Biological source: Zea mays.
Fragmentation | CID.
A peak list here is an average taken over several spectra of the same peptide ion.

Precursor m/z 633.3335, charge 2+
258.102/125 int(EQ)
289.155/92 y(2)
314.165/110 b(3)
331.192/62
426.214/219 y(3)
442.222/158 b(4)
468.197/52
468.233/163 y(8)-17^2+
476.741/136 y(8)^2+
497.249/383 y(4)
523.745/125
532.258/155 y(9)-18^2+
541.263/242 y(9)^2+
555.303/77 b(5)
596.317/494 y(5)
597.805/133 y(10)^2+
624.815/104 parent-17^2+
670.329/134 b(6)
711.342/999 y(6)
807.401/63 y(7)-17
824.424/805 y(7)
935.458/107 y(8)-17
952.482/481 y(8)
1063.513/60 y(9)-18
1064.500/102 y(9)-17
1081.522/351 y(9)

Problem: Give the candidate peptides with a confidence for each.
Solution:
1. ALEQLDVAHNR (confidence 0.99)

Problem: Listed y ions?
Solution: y2, y3, y4, y5, y6, y7, y8, y9 and y10.

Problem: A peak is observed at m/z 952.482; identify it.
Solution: Peak at m/z 952.482, assigned y(8): the last 8 residues (QLDVAHNR), charge 1+.